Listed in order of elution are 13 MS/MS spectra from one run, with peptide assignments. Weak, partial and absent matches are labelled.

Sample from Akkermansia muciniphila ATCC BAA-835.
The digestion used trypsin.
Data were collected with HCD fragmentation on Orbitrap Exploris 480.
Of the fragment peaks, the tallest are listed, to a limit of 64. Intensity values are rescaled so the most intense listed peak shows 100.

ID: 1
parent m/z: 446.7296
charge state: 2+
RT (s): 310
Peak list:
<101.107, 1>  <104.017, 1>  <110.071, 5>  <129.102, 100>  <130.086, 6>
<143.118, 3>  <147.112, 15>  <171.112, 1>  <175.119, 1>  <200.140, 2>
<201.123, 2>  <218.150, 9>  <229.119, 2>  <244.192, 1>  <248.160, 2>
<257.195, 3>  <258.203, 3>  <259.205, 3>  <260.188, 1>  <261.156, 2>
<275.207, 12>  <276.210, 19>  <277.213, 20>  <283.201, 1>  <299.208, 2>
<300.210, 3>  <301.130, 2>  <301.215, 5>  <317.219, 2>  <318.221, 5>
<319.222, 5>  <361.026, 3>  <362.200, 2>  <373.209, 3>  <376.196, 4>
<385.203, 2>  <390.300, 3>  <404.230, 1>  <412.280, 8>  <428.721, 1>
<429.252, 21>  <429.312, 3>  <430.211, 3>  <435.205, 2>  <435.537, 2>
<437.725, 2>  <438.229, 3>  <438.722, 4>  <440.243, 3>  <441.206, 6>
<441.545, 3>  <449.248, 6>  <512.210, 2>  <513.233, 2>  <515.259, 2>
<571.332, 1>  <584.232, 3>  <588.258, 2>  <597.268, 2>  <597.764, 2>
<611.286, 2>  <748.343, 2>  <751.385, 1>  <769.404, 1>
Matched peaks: no assignments
Putative peptide: unassigned

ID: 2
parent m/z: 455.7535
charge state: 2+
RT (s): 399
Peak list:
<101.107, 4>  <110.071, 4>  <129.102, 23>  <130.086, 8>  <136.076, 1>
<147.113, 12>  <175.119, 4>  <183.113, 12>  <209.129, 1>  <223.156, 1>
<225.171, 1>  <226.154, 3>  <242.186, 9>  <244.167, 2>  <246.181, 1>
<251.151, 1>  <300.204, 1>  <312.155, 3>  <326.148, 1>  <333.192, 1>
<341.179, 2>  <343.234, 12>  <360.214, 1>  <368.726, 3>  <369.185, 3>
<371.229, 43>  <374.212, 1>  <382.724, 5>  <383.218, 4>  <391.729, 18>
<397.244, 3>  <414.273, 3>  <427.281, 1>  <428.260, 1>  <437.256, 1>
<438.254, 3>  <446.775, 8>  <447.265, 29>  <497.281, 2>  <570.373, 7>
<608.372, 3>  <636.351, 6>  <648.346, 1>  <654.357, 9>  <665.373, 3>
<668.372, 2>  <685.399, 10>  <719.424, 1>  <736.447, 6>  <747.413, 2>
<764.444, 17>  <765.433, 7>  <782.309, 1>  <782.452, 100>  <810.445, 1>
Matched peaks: no assignments
Putative peptide: unassigned
Several fragments fit a peptide of similar m/z: KPDRPAVK/2 at m/z 455.78, with y1+ 147.11, b2+ 226.15, y2+ 246.18, b3+ 341.18, y4+ 414.27, b4+ 497.28, y5+ 570.37, b6+ 665.37, y6+ 685.40, b7+ 764.44, y7+ 782.45

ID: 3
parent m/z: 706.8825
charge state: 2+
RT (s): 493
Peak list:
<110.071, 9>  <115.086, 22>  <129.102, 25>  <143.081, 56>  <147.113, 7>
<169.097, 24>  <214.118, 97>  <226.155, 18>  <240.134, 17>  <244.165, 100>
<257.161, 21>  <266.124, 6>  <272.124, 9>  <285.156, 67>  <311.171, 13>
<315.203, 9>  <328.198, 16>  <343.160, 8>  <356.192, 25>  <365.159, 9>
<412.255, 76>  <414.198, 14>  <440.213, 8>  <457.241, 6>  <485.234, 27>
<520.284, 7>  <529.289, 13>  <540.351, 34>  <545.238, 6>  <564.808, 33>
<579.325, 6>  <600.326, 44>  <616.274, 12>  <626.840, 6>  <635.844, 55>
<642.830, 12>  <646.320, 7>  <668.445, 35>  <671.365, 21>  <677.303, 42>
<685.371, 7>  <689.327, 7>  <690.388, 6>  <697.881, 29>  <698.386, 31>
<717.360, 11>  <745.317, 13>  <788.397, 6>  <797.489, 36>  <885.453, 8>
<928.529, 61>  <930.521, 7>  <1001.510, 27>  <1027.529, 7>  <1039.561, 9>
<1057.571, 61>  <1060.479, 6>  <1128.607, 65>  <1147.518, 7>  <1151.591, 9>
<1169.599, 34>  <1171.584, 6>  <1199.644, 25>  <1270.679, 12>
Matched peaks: no assignments
Putative peptide: unknown

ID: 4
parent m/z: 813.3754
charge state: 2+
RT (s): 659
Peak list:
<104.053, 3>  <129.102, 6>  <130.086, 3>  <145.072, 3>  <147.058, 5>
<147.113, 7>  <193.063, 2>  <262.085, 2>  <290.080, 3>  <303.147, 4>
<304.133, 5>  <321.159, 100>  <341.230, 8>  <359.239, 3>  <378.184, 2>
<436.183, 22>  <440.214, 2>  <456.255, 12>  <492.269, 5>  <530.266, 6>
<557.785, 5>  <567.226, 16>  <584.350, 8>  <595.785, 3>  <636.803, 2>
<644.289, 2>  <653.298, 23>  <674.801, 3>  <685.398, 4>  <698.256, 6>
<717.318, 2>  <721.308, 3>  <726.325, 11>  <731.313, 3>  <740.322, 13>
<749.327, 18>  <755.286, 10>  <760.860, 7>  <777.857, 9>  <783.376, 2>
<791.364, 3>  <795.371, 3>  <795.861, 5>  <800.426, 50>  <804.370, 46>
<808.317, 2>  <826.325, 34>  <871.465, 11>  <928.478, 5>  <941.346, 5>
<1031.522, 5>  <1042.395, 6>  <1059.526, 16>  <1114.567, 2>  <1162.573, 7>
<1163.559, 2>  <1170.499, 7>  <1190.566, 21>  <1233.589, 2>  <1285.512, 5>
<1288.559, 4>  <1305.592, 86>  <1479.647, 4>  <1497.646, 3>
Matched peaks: no assignments
Putative peptide: no reliable match

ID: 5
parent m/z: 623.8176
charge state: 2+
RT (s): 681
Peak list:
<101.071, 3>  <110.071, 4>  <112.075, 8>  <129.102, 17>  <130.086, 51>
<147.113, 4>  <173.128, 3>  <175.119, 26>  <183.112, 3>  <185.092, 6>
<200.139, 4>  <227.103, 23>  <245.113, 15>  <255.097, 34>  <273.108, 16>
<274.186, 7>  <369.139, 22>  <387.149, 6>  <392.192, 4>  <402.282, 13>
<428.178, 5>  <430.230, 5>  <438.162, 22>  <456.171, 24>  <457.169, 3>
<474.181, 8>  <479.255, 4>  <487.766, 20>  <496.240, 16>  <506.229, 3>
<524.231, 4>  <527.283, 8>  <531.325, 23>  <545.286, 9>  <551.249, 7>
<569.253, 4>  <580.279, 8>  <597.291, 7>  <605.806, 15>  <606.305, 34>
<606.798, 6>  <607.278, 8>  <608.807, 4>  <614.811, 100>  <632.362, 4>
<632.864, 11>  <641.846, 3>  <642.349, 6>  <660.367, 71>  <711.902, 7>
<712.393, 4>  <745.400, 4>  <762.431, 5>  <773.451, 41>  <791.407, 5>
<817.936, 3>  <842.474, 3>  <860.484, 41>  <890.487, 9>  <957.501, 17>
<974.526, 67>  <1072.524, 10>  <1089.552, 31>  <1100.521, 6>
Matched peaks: no assignments
Putative peptide: unidentified

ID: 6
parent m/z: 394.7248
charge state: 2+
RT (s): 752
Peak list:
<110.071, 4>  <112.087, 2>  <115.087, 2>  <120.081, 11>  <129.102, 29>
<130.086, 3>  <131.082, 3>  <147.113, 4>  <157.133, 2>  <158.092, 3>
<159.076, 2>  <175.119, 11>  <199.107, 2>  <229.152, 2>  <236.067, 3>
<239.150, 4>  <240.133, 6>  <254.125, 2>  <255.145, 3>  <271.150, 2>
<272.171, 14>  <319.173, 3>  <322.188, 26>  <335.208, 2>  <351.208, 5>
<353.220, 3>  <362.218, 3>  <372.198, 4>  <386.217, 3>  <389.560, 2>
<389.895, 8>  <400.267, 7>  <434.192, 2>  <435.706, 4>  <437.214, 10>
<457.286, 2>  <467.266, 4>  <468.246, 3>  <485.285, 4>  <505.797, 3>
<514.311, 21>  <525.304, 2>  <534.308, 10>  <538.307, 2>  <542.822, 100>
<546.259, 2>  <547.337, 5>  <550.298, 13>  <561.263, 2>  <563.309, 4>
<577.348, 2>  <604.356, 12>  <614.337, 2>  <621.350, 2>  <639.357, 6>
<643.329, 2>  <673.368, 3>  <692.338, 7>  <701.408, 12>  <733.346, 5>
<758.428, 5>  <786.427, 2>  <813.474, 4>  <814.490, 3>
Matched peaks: no assignments
Putative peptide: unassigned

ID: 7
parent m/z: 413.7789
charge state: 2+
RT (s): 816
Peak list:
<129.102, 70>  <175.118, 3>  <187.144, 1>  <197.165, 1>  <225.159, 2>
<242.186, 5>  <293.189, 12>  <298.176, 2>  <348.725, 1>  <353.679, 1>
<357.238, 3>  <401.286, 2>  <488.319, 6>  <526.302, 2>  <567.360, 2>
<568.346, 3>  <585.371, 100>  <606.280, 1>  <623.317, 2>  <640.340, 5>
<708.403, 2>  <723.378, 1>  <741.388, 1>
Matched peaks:
y1+ +R 175.12
y3+ +IL 401.29
y4+ +S 488.32
y5+ +P 585.37
y5++ 293.19
y6++ +K 357.24
b2+ +LK 242.19
y5-H2O+ 567.36
y5-NH3+ 568.35
y6-NH3++ 348.73
b2-NH3+ 225.16
int PSI 298.18
Putative peptide: LKPSILR (95%)

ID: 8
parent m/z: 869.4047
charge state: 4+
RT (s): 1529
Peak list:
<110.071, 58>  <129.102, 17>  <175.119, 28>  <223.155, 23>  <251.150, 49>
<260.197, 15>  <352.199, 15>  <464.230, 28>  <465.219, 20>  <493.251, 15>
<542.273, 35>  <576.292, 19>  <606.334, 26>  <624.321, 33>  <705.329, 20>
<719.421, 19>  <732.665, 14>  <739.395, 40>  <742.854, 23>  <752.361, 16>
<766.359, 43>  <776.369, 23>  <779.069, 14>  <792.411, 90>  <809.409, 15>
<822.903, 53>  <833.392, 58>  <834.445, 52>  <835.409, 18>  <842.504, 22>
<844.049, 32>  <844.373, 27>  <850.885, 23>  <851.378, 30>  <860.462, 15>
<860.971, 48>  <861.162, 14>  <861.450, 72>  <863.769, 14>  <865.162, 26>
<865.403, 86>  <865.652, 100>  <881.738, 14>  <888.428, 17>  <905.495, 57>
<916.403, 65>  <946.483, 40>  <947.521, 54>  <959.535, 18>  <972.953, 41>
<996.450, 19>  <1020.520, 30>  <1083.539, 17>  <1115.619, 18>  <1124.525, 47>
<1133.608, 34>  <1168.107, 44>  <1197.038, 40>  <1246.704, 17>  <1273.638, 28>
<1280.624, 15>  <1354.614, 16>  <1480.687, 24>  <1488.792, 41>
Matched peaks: no assignments
Putative peptide: not identified

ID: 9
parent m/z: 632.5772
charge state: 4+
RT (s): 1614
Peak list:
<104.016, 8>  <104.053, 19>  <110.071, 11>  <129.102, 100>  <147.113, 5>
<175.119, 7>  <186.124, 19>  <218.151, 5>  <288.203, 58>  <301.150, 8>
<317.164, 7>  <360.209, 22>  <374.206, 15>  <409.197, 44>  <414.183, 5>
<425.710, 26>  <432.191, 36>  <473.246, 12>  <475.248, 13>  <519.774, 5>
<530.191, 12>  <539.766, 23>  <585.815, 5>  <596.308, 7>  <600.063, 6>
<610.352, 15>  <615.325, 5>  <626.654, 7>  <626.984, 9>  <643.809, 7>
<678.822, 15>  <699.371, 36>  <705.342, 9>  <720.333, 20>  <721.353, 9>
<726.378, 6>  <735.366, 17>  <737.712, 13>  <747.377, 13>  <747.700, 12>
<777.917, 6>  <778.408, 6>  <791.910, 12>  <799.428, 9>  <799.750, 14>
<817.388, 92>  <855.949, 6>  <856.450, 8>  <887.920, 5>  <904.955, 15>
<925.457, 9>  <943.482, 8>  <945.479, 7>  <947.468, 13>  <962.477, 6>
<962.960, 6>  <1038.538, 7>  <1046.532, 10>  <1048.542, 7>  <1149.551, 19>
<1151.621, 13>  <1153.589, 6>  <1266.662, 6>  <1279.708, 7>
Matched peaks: no assignments
Putative peptide: none found
Several fragments fit a peptide of similar m/z: RGLPWHCVELTEEQAK/3 at m/z 632.65, with y1+ 147.11, y2+ 218.15, y4+ 475.25, y6+ 705.34, y8+ 947.47, y9+ 1046.53, y10+ 1149.55

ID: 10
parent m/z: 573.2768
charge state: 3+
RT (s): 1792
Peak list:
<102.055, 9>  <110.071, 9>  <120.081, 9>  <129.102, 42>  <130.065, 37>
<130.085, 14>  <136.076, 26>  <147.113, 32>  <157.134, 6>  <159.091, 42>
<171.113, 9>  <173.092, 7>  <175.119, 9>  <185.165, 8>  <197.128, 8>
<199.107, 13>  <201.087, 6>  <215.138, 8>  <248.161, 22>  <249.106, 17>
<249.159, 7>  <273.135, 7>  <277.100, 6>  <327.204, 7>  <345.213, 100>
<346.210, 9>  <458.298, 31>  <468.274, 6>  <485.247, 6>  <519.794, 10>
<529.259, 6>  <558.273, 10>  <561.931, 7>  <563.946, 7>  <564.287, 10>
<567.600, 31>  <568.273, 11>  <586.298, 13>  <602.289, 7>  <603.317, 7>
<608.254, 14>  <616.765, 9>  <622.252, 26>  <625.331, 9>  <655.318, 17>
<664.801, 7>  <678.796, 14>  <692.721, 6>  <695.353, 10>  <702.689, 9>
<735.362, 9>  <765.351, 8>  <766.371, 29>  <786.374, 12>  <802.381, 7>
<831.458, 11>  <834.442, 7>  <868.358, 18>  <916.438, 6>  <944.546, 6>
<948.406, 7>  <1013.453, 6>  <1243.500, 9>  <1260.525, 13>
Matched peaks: no assignments
Putative peptide: unidentified

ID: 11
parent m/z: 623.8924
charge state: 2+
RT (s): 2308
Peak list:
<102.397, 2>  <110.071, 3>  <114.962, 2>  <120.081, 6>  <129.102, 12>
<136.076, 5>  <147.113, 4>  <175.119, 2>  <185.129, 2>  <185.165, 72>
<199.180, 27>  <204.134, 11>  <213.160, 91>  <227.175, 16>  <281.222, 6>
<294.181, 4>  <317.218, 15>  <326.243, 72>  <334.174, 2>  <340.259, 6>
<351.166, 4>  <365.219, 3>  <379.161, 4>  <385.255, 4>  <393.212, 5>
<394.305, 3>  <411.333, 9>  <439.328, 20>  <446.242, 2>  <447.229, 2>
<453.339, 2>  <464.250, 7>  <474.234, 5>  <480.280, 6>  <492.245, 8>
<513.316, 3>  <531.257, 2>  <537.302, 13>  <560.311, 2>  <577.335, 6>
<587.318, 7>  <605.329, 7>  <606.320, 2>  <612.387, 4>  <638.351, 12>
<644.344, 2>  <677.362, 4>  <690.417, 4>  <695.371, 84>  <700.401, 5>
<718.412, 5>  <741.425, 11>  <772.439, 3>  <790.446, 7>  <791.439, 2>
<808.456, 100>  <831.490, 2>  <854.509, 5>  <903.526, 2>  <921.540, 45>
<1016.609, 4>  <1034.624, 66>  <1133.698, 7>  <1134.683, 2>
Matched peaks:
y1+ +K 147.11
y2+ +G 204.13
y3+ +L 317.22
y4+ +Y 480.28
y5+ +G 537.30
y6+ +T 638.35
y7+ +G 695.37
y8+ +L 808.46
y9+ +I 921.54
y10+ +L 1034.62
y11+ +V 1133.70
b2+ +IV 213.16
b3+ +L 326.24
b4+ +I 439.33
y1-H2O+ 129.10
y7-H2O+ 677.36
y8-H2O+ 790.45
y9-H2O+ 903.53
y10-H2O+ 1016.61
a2+ 185.17
a4+ 411.33
int LI-CO 199.18
int LI 227.18
int GYL 334.17
int LIL 340.26
int GTGY 379.16
imm Y 136.08
Putative peptide: IVLILGTGYLGK (95%); VILILGTGYLGK (5%)
More than one peptide fits the precursor and some of the fragments.

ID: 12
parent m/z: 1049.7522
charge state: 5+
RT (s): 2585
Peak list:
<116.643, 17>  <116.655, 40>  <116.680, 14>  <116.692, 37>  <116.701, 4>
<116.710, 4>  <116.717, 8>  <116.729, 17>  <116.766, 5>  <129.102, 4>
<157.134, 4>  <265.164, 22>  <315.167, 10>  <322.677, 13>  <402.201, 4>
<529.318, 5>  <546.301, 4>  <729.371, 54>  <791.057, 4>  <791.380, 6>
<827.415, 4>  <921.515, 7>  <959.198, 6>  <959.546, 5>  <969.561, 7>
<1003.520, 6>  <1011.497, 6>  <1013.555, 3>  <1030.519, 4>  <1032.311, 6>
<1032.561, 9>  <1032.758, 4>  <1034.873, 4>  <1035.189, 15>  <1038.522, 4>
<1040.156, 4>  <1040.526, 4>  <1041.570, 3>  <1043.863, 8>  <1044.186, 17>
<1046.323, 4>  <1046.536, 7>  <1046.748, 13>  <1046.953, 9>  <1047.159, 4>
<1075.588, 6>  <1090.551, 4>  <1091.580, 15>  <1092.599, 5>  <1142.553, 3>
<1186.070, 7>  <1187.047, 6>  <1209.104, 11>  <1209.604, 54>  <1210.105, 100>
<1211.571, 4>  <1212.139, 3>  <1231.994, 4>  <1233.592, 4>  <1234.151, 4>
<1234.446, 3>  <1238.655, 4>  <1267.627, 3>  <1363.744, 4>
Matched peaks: no assignments
Putative peptide: unknown

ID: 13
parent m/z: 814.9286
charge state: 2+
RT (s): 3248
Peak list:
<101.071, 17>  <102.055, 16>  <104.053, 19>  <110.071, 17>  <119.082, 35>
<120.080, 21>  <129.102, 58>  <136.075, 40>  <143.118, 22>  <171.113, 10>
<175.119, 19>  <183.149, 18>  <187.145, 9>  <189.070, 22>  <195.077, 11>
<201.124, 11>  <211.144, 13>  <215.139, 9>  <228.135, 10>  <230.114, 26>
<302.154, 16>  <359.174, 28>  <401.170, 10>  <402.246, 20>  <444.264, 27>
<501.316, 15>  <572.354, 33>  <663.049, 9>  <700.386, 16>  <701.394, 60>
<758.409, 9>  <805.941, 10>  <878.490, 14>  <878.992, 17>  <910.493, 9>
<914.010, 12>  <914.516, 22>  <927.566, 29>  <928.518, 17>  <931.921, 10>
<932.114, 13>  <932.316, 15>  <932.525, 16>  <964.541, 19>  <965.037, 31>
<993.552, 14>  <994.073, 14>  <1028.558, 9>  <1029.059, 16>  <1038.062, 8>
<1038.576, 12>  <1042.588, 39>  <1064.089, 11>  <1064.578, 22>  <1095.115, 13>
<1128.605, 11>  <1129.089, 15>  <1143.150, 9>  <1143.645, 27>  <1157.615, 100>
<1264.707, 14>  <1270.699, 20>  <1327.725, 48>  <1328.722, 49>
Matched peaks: no assignments
Putative peptide: no confident match
Several fragments fit a peptide of similar m/z: MGIGIDDILEAVVQR/2 at m/z 814.94, with y1+ 175.12, b2+ 189.07, b3+ 302.15, b4+ 359.17, y3+ 402.25, y4+ 501.32, y5+ 572.35, y6+ 701.39, y8+ 927.57, y9+ 1042.59, y10+ 1157.62, y11+ 1270.70, y12+ 1327.73